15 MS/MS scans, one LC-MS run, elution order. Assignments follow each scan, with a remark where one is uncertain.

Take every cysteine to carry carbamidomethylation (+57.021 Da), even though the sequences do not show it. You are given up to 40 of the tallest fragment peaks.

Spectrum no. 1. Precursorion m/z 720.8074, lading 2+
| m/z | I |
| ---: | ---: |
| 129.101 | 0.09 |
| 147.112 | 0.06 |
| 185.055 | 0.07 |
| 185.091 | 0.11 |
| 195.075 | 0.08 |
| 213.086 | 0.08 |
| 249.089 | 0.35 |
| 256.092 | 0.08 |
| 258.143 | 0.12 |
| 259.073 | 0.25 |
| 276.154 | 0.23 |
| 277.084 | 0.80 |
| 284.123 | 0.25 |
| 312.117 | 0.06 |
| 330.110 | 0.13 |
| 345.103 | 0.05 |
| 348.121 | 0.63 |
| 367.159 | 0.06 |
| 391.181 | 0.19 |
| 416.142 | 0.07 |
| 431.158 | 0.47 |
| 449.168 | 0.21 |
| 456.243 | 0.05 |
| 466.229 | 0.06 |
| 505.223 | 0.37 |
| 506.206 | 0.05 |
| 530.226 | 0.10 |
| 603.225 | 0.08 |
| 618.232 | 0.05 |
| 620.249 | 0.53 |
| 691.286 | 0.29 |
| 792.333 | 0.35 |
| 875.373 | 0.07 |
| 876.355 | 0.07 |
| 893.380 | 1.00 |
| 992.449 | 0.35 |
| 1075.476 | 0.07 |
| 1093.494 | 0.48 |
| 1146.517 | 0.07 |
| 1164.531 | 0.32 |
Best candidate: M[Oxidation]EATVTTAN[Deamidated]NDEK - 0.50 / M[Oxidation]EATVTTANN[Deamidated]DEK - 0.50
Same sequence; the site is what is uncertain.
Taxon: Flavobacterium johnsoniae
Neutral mass: 1439.600 Da
Peak annotations for the leading candidate:
- y1-H2O, 129.10
- y1, 147.11
- b2-CH4SO, 213.09
- a2, 249.09
- y2-H2O, 258.14
- b2-H2O, 259.07
- y2, 276.15
- b2, 277.08
- b3-CH4SO, 284.12
- b3-H2O, 330.11
- internal N[Deamidated]ND, 345.10
- b3, 348.12
- y3, 391.18
- internal AN[Deamidated]ND, 416.14
- b4-H2O, 431.16
- b4, 449.17
- y4, 505.22
- b5-H2O, 530.23
- y5-NH3, 603.23
- y5, 620.25
- y6, 691.29
- y7, 792.33
- y8-H2O, 875.37
- y8-NH3, 876.36
- y8, 893.38
- y9, 992.45
- y10-H2O, 1075.48
- y10, 1093.49
- y11-H2O, 1146.52
- y11, 1164.53

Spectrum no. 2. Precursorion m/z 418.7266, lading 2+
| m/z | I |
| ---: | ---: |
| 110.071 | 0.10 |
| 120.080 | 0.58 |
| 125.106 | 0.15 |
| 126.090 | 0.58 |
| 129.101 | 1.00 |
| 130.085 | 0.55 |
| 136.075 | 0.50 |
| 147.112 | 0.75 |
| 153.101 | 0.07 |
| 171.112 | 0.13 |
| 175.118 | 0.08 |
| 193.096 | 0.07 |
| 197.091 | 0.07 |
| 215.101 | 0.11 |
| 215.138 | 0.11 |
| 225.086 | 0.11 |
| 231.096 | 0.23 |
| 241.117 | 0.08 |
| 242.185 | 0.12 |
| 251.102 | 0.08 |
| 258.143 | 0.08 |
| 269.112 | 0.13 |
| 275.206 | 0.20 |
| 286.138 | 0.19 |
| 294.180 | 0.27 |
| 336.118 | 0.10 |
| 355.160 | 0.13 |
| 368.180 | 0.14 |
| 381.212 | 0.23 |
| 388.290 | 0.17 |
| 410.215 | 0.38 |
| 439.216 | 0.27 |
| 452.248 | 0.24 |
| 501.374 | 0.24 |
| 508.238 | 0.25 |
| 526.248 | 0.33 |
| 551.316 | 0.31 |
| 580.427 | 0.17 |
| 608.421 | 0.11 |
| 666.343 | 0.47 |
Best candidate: [Acetyl]-KDVASFK - 0.90
Error: -6.4 ppm
Matched intensity: 62%
Bonds covered: 6 of 6
Taxon: Flavobacterium johnsoniae
Neutral mass: 835.439 Da
Peak annotations:
- imm F, 120.08
- y1-H2O, 129.10
- y1-NH3, 130.09
- y1, 147.11
- b1, 171.11
- internal DV, 215.10
- a2, 258.14
- b2-NH3, 269.11
- b2, 286.14
- y2, 294.18
- b3-NH3, 368.18
- y3, 381.21
- parent-NH3 2+, 410.22
- b4-NH3, 439.22
- y4, 452.25
- b5-NH3, 526.25
- y5, 551.32
- y6, 666.34

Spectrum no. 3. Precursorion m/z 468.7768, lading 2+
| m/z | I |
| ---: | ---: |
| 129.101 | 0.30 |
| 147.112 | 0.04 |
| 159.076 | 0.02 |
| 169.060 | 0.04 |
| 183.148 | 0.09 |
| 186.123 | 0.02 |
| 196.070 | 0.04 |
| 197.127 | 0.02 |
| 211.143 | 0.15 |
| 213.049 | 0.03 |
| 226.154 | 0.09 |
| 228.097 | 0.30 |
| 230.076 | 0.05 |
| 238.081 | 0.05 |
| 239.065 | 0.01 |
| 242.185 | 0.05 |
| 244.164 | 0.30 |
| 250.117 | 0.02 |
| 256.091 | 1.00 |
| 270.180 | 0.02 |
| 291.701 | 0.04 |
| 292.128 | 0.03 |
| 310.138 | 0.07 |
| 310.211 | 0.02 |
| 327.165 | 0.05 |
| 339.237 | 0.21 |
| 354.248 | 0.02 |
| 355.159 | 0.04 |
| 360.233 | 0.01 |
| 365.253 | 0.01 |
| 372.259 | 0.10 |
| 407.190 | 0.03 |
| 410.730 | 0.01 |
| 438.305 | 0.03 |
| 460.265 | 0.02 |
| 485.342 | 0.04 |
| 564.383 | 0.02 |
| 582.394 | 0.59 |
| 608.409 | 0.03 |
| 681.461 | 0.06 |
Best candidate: [Delta:H(2)C(2)]-DNVPLKPK - 0.80
Neutral mass: 935.539 Da
Peak annotations:
- y1-H2O, 129.10
- y1, 147.11
- internal PL-CO, 183.15
- internal VP, 197.13
- internal PL, 211.14
- y2-H2O, 226.15
- a2, 228.10
- b2-H2O, 238.08
- b2-NH3, 239.07
- internal LK, 242.19
- y2, 244.16
- b2, 256.09
- y5 2+, 291.70
- internal VPL, 310.21
- a3, 327.17
- internal PLK, 339.24
- y3-H2O, 354.25
- b3, 355.16
- y3, 372.26
- internal VPLK, 438.31
- parent-NH3 2+, 460.27
- y4, 485.34
- y5, 582.39
- y6, 681.46

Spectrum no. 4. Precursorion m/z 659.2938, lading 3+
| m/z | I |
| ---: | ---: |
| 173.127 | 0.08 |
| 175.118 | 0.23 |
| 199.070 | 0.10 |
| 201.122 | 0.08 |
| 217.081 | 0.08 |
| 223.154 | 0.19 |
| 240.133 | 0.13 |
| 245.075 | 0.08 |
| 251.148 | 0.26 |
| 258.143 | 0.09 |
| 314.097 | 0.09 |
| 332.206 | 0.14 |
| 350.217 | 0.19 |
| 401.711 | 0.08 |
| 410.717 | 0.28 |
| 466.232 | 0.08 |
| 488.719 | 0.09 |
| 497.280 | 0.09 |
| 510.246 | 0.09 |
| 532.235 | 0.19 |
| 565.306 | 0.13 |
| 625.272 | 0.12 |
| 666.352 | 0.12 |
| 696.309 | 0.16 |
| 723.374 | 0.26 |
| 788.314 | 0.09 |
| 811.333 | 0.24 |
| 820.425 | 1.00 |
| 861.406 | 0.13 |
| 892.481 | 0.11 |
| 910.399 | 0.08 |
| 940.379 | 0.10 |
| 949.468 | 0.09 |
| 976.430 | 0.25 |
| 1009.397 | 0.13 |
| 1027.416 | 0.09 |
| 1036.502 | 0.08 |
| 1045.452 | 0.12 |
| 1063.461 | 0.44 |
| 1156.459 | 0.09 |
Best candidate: HLVCN[Deamidated]ADESEPGTFKDR - 0.99
Error: -7.4 ppm
Matched intensity: 68%
Bonds covered: 13 of 16
Taxon: Flavobacterium johnsoniae
Neutral mass: 1974.860 Da
Peak annotations:
- y1, 175.12
- internal ES-H2O, 199.07
- internal ES, 217.08
- a2, 223.15
- internal DE, 245.08
- b2, 251.15
- b3-H2O, 332.21
- b3, 350.22
- y7-H2O 2+, 401.71
- y7 2+, 410.72
- y8-H2O 2+, 466.23
- b4, 510.25
- y4, 565.31
- b5, 625.27
- y5, 666.35
- b6, 696.31
- y6, 723.37
- b7, 811.33
- y7, 820.43
- b8, 940.38
- y8, 949.47
- b9-H2O, 1009.40
- b9, 1027.42
- y9, 1036.50
- b10, 1156.46

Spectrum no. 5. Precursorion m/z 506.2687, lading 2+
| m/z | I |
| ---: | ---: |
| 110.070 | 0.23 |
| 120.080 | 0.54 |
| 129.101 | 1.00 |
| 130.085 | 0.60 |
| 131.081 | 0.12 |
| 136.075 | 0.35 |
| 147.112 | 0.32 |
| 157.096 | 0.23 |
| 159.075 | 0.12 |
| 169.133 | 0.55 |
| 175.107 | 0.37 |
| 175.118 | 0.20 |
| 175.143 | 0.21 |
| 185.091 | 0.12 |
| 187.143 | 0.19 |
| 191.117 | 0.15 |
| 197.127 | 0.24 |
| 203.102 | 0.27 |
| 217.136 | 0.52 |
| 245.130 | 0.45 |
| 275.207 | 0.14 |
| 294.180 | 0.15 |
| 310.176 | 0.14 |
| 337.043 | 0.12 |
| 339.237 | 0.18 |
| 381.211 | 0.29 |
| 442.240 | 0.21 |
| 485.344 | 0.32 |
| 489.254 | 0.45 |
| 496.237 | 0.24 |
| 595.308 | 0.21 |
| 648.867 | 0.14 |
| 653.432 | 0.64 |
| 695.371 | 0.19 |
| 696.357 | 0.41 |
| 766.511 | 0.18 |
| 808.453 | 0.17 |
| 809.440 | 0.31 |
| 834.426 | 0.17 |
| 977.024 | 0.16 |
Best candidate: TTLTVN[Deamidated]SFK - 0.99
Error: -5.5 ppm
Matched intensity: 42%
Bonds covered: 7 of 8
Taxon: Flavobacterium johnsoniae
Neutral mass: 1010.523 Da
Peak annotations:
- imm F, 120.08
- y1-H2O, 129.10
- y1-NH3, 130.09
- y1, 147.11
- a2, 175.11
- b2-H2O, 185.09
- b2, 203.10
- y2, 294.18
- y3, 381.21
- y4, 496.24
- y5, 595.31
- y6, 696.36
- y7, 809.44

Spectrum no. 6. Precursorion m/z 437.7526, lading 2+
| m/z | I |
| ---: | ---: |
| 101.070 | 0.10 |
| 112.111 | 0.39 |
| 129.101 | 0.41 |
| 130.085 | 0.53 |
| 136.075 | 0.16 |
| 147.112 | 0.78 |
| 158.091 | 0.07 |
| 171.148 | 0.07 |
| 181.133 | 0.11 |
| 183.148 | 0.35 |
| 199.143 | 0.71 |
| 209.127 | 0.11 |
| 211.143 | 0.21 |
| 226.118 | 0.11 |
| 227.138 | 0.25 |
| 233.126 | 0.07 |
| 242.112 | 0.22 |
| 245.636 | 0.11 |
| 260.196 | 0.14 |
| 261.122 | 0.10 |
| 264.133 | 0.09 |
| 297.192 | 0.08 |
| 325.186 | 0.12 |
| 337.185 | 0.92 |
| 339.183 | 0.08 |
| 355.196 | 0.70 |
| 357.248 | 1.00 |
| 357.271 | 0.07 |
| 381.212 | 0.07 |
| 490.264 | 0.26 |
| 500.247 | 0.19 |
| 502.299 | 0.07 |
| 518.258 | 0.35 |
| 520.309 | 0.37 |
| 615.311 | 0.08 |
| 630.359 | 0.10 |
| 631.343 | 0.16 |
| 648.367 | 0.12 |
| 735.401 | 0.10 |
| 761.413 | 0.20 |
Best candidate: [Delta:H(2)C(2)]-LSQYPIK - 0.85
Error: -6.1 ppm
Matched intensity: 85%
Bonds covered: 6 of 6
Taxon: Flavobacterium johnsoniae
Neutral mass: 873.491 Da
Peak annotations:
- imm Q, 101.07
- a1, 112.11
- y1-H2O, 129.10
- y1-NH3, 130.09
- imm Y, 136.08
- y1, 147.11
- internal PI-CO, 183.15
- a2, 199.14
- b2-H2O, 209.13
- internal PI, 211.14
- b2, 227.14
- internal YP-CO, 233.13
- y2, 260.20
- internal YP, 261.12
- b3-H2O, 337.19
- b3, 355.20
- y3, 357.25
- a4, 490.26
- b4-H2O, 500.25
- y4-H2O, 502.30
- b4, 518.26
- y4, 520.31
- b5, 615.31
- y5-NH3, 631.34
- y5, 648.37
- y6, 735.40

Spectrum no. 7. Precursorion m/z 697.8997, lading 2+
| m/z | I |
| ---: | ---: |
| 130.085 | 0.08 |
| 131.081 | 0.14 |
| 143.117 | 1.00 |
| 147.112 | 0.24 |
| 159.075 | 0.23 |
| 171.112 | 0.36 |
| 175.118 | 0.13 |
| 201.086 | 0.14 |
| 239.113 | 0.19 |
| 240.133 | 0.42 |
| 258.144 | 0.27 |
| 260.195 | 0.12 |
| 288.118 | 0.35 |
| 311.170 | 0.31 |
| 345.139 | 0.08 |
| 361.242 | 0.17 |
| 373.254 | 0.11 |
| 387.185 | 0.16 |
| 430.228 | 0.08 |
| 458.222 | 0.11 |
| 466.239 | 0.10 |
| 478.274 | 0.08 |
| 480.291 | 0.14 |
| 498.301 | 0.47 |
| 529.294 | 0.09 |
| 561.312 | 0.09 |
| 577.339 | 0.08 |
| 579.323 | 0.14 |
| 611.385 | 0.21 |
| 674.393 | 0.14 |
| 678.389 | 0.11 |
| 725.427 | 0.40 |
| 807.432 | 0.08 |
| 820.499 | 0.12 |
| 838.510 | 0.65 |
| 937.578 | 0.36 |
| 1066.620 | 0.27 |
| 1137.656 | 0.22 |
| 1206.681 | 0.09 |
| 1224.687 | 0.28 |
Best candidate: GISAEVINIHTIK - 0.99
Error: -5.8 ppm
Matched intensity: 88%
Bonds covered: 11 of 12
Taxon: Flavobacterium johnsoniae
Neutral mass: 1393.785 Da
Peak annotations:
- y1-NH3, 130.09
- internal SA-CO, 131.08
- a2, 143.12
- y1, 147.11
- internal SA, 159.08
- b2, 171.11
- internal AE, 201.09
- internal HT, 239.11
- b3-H2O, 240.13
- b3, 258.14
- y2, 260.20
- internal SAE, 288.12
- b4-H2O, 311.17
- y3, 361.24
- internal SAEV, 387.19
- a5, 430.23
- b5, 458.22
- internal NIHT, 466.24
- internal INIH, 478.27
- y4-H2O, 480.29
- y4, 498.30
- y5, 611.39
- y6, 725.43
- y7-H2O, 820.50
- y7, 838.51
- y8, 937.58
- y9, 1066.62
- y10, 1137.66
- y11-H2O, 1206.68
- y11, 1224.69

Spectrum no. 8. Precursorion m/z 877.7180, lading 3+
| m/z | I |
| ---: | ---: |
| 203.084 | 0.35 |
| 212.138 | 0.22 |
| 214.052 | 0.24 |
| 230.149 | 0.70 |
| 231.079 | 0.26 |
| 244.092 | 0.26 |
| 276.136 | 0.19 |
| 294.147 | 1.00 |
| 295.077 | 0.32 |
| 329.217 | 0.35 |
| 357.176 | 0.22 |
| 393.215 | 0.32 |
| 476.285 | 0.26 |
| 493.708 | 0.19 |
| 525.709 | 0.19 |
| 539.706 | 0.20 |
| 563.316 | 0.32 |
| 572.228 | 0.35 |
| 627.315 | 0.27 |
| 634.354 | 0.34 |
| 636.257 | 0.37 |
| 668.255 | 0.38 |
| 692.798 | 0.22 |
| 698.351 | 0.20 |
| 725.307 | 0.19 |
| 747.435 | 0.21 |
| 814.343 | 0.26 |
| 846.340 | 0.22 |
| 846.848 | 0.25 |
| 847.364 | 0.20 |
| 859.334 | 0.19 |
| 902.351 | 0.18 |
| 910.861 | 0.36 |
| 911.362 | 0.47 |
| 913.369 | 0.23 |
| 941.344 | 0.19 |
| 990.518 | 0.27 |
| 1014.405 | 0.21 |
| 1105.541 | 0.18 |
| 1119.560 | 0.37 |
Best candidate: M[Dioxidation]MSGHTTYHEQLENELASFVM[Oxidation]K - 0.25 / MM[Dioxidation]SGHTTYHEQLENELASFVM[Oxidation]K - 0.10
Same sequence; the site is what is uncertain.
Neutral mass: 2630.132 Da
Peak annotations for the leading candidate:
- y2-CH4SO, 230.15
- y2-H2O, 276.14
- y2, 294.15
- b2, 295.08
- y3-CH4SO, 329.22
- internal LEN, 357.18
- y3, 393.22
- y4-CH4SO, 476.29
- b9 2+, 539.71
- y5-CH4SO, 563.32
- y5, 627.32
- y6-CH4SO, 634.35
- b11 2+, 668.26
- y6, 698.35
- y7-CH4SO, 747.44
- b14 2+, 846.34
- b14 2+ isotope, 846.85
- b15-NH3 2+, 902.35
- b15 2+, 910.86
- b15 2+ isotope, 911.36
- b8, 941.34
- y9-CH4SO, 990.52
- y10-CH4SO, 1119.56

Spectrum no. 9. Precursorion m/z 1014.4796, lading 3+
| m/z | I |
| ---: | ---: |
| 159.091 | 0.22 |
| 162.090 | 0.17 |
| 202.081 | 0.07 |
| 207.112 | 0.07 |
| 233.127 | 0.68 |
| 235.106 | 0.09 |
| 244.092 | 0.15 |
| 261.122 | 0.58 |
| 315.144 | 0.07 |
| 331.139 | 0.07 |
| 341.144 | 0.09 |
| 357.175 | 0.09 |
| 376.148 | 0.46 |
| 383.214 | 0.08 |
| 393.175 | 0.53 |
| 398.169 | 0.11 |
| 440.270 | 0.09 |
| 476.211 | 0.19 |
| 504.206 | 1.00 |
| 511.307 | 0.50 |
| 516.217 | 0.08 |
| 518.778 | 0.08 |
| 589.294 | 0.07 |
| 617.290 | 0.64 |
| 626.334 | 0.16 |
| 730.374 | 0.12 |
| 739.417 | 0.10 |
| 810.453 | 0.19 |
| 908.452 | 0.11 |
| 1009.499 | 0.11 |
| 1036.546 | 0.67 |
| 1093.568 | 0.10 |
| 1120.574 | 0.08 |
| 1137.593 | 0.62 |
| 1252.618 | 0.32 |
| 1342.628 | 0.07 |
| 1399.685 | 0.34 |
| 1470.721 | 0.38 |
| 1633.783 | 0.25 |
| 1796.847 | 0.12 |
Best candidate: [Delta:H(2)C(2)]-YADQLINSGWAYYAFDTPEALDAHRK - 0.90
Error: -6.1 ppm
Matched intensity: 88%
Bonds covered: 17 of 25
Taxon: Flavobacterium johnsoniae
Neutral mass: 3040.417 Da
Peak annotations:
- imm W, 159.09
- a1, 162.09
- internal NS, 202.08
- internal AY-CO, 207.11
- a2, 233.13
- internal AY, 235.11
- internal DQ, 244.09
- b2, 261.12
- internal GWA, 315.14
- internal SGW, 331.14
- internal DQL, 357.18
- b3, 376.15
- internal AYY, 398.17
- y3, 440.27
- a4, 476.21
- b4, 504.21
- y4, 511.31
- y9 2+, 518.78
- a5, 589.29
- b5, 617.29
- y5, 626.33
- b6, 730.37
- y6, 739.42
- y7, 810.45
- y9, 1036.55
- y10-NH3, 1120.57
- y10, 1137.59
- y11, 1252.62
- y12, 1399.69
- y13, 1470.72
- y14, 1633.78
- y15, 1796.85

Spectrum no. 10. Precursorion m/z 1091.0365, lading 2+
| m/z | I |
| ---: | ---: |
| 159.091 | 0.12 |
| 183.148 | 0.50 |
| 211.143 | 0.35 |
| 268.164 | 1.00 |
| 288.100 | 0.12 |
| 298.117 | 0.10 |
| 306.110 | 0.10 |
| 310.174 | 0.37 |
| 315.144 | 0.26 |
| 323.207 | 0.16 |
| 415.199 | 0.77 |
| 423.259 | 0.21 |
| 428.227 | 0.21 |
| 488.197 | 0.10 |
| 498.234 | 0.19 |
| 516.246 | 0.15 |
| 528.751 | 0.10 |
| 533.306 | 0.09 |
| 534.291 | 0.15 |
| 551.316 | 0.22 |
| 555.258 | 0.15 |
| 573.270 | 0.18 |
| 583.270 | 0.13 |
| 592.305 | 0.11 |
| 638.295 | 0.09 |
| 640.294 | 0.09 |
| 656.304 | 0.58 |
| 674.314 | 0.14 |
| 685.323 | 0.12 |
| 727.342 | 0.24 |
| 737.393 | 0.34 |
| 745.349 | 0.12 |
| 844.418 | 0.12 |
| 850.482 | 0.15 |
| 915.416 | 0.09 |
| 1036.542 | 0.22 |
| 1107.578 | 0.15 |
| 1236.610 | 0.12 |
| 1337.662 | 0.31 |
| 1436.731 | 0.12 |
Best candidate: [Delta:H(2)C(2)]-LAGM[Oxidation]TGTAVTEAGELWQIYK - 0.90
Error: -11.0 ppm
Matched intensity: 88%
Bonds covered: 16 of 19
Taxon: Flavobacterium johnsoniae
Neutral mass: 2180.058 Da
Peak annotations:
- imm W, 159.09
- a2, 183.15
- b2, 211.14
- b3, 268.16
- internal GM[Oxidation]T-H2O, 288.10
- internal GM[Oxidation]T, 306.11
- y2, 310.17
- internal WQ, 315.14
- b4, 415.20
- y3, 423.26
- internal LWQ, 428.23
- b5-H2O, 498.23
- b5, 516.25
- y4-H2O, 533.31
- y4-NH3, 534.29
- y4, 551.32
- b6-H2O, 555.26
- b6, 573.27
- b7-H2O, 656.30
- b7, 674.31
- b8-H2O, 727.34
- y5, 737.39
- b8, 745.35
- b9, 844.42
- y6, 850.48
- y8, 1036.54
- y9, 1107.58
- y10, 1236.61
- y11, 1337.66
- y12, 1436.73

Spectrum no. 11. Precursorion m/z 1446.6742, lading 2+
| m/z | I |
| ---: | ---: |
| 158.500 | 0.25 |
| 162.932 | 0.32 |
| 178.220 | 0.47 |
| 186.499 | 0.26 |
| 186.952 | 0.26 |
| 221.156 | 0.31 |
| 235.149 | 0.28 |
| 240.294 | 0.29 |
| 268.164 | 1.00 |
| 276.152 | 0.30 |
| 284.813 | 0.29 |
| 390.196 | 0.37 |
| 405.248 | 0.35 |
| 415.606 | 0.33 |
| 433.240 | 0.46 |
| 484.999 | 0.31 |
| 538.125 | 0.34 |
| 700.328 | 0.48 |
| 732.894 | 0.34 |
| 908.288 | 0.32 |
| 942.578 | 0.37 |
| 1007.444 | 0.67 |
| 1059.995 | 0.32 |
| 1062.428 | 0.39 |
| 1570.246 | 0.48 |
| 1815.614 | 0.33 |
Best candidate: ATIFIM[Oxidation]DMNNFGAINTIYGSYFNEK at M+2 - 0.35 / ATIFIMDM[Oxidation]NNFGAINTIYGSYFNEK at M+2 - 0.25
Same sequence; the site is what is uncertain.
Neutral mass: 2891.334 Da (M+2 peak)
Peak annotations for the leading candidate:
- b3-H2O, 268.16
- y2, 276.15
- y3, 390.20
- a4, 405.25
- b4, 433.24
- y5, 700.33
- y8, 1007.44

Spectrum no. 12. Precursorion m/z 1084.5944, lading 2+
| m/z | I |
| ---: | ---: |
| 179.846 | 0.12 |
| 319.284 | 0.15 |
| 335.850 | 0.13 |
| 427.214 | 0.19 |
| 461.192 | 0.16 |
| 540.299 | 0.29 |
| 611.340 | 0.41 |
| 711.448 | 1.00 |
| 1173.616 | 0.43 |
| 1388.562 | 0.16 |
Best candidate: [Delta:H(2)C(2)]-TGEILALVTAPSYDPGILVGR - 0.40
Neutral mass: 2167.174 Da
Peak annotations:
- b4, 427.21
- b5, 540.30
- b6, 611.34
- y7, 711.45
- y11, 1173.62

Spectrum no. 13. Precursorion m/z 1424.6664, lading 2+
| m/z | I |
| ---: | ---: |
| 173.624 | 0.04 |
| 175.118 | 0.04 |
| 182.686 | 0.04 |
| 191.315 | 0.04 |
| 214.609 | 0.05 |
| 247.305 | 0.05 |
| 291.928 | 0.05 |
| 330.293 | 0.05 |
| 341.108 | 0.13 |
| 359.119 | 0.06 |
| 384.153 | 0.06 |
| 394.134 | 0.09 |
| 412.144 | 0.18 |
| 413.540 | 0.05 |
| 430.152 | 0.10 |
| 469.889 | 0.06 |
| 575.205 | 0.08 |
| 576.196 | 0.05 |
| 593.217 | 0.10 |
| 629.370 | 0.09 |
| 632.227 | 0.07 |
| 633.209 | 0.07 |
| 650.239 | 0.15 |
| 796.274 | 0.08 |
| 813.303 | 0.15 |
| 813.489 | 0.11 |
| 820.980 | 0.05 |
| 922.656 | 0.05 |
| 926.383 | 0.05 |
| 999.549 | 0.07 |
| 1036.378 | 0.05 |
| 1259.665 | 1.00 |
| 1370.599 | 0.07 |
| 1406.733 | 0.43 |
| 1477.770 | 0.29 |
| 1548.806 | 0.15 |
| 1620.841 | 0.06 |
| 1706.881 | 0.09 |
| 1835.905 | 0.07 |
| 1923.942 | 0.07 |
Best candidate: [Acetyl]-DNSAYGYLSESAAAFPYGEALNNILR - 0.80
Neutral mass: 2847.318 Da
Peak annotations:
- y1, 175.12
- b3-H2O, 341.11
- b3, 359.12
- internal YGY, 384.15
- b4-H2O, 412.14
- b4, 430.15
- b5-H2O, 575.21
- b5-NH3, 576.20
- b5, 593.22
- y5, 629.37
- b6-H2O, 632.23
- b6-NH3, 633.21
- b6, 650.24
- b7-NH3, 796.27
- b7, 813.30
- y7, 813.49
- b8, 926.38
- y9, 999.55
- y11, 1259.67
- y12, 1406.73
- y13, 1477.77
- y14, 1548.81
- y16, 1706.88
- y17, 1835.91

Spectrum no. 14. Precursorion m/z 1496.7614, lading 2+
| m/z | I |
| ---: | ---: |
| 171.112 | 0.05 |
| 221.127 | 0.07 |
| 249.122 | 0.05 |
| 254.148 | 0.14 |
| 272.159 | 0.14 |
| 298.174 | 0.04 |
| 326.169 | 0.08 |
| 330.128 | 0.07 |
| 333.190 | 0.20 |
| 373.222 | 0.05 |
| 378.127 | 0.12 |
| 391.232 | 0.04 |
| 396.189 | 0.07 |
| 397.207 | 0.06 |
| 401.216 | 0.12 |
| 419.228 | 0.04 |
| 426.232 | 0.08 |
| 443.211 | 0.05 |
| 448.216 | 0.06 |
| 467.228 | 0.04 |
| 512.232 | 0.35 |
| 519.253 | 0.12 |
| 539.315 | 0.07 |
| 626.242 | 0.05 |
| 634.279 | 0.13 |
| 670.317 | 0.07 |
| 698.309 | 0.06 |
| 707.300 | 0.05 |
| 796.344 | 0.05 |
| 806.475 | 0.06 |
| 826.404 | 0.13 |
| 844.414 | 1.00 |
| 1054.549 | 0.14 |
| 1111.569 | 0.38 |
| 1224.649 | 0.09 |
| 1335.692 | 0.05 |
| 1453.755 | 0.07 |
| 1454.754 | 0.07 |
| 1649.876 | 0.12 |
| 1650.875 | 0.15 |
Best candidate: AVTFFN[Deamidated]DVLSFTPVTQLGPIPLDADWK - 0.90
Error: -6.3 ppm
Matched intensity: 93%
Bonds covered: 14 of 26
Taxon: Flavobacterium johnsoniae
Neutral mass: 2991.508 Da
Peak annotations:
- b2, 171.11
- internal TF-CO, 221.13
- internal TF, 249.12
- b3-H2O, 254.15
- b3, 272.16
- internal TPV, 298.17
- internal PLD, 326.17
- internal N[Deamidated]DV, 330.13
- y2, 333.19
- internal FN[Deamidated]D, 378.13
- a4, 391.23
- internal TFF, 396.19
- internal PLDA, 397.21
- b4-H2O, 401.22
- b4, 419.23
- internal PVTQ, 426.23
- internal N[Deamidated]DVL, 443.21
- y3, 448.22
- internal PLDAD, 512.23
- y4, 519.25
- internal PVTQL, 539.32
- y5, 634.28
- internal PLDADW, 698.31
- b7, 796.34
- y7-H2O, 826.40
- y7, 844.41
- y9, 1054.55
- y10, 1111.57
- y11, 1224.65
- y12-NH3, 1335.69
- y13, 1453.76
- y13 isotope, 1454.75
- y15, 1649.88
- y15 isotope, 1650.88

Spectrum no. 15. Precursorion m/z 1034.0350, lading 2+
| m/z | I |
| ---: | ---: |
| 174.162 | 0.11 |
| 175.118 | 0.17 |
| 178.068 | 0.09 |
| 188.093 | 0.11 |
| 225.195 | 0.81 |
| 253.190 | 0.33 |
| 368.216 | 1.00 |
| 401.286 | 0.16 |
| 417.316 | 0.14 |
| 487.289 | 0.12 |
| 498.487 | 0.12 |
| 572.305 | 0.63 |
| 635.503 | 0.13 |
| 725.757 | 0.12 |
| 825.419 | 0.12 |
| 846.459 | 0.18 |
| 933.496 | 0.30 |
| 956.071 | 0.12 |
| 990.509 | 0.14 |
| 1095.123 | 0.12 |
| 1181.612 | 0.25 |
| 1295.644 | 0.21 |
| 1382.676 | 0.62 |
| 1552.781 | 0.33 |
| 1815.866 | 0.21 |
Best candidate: [Delta:H(2)C(2)]-ILDFGLSNFTSSQTELIR - 0.85
Error: -6.3 ppm
Matched intensity: 75%
Bonds covered: 11 of 17
Taxon: Flavobacterium johnsoniae
Neutral mass: 2066.055 Da
Peak annotations:
- y1, 175.12
- a2, 225.20
- b2, 253.19
- b3, 368.22
- y3, 401.29
- b5, 572.31
- y7, 846.46
- y8, 933.50
- y10, 1181.61
- y11, 1295.64
- y12, 1382.68
- y14, 1552.78

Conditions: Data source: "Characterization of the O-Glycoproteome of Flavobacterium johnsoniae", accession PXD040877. Source organism: Flavobacterium johnsoniae UW101. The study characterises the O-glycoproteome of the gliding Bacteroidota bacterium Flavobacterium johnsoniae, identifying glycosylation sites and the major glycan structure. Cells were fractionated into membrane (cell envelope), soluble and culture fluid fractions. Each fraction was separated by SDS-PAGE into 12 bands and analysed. Conditions of this sample: strain: UW101; material: soluble fraction; extract: SDS-PAGE gel bands, trypsin digest. Peptides were generated by digestion with trypsin. Measured on Orbitrap Fusion Lumos.